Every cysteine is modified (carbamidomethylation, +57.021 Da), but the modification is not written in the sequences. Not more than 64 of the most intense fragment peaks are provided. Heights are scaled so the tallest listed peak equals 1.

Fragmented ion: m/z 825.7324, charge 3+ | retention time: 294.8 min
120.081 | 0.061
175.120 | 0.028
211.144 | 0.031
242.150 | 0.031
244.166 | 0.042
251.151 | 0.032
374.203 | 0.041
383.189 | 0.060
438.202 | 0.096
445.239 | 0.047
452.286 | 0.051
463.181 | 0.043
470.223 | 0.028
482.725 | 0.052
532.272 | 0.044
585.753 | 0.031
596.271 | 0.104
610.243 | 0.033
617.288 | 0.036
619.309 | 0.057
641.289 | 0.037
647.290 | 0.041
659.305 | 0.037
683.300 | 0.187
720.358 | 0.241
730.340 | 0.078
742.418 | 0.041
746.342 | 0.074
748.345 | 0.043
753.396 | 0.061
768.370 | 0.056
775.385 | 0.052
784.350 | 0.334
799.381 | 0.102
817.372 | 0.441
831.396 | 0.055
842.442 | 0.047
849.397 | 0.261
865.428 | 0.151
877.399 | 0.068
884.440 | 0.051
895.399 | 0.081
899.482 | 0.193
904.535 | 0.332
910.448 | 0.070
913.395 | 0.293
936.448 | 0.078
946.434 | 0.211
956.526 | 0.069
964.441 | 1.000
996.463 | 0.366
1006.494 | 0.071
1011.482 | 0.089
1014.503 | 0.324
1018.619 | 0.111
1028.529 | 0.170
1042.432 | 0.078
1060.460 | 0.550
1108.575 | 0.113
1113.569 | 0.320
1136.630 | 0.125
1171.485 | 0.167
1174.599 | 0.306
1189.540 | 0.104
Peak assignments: {"120.081": "immonium F", "211.144": "int. PL", "242.150": "int. LQ", "374.203": "y4-CH4SO+", "383.189": "int. PAVD", "438.202": "y4+", "445.239": "y5-CH4SO+", "452.286": "int. PLLQ", "463.181": "int. DFEA", "470.223": "b5+", "532.272": "y6-CH4SO+", "585.753": "y11-H2O++", "596.271": "y6+", "617.288": "b6+", "659.305": "int. PAVDFE", "683.300": "y7+", "746.342": "b7+", "784.350": "y8+", "817.372": "b8+", "849.397": "y9-CH4SO+", "865.428": "y16++", "913.395": "y9+", "936.448": "a9+", "946.434": "b9-H2O+", "964.441": "b9+", "996.463": "y10-CH4SO+", "1060.460": "y10+", "1171.485": "y11-NH3+"}
Call: SPAVDFEAFPLLQFETSSAGM[Oxidation]SK [0.99]
Modified residues: oxidation on M21 | Elemental formula: C111H167N25O37S | Monoisotopic mass: 2474.1675 Da | Precursor error: +3.2 ppm | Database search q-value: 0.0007 | Protein match: BOS complex subunit NCLN (TGRH88_075460, A0A7J6K2N3) | Position in protein: 86-108 | Taxon: Toxoplasma gondii | Measured neutral mass: 2474.175 Da | Cleavage: one end was not made by the enzyme | Order not fixed by the main ion series: S1-D5, P10-Q13, S18-A19, G20-K23

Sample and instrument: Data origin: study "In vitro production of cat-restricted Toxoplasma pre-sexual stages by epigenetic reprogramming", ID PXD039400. Organisms in this study: Homo sapiens and Toxoplasma gondii RH. The sample: strain: RH AP2XII-1 mAID / AP2XI-2 mAID; material: infected human foreskin fibroblast cells; genotype: AP2XII-1 and AP2XI-2 conditional double knockdown (auxin-inducible degron); treatment: indole-3-acetic acid (AP2 depletion); time: 48 h; medium: DMEM with 10% fetal bovine serum. Digestion enzyme: trypsin. The experiment used Q Exactive HF as its mass spectrometer.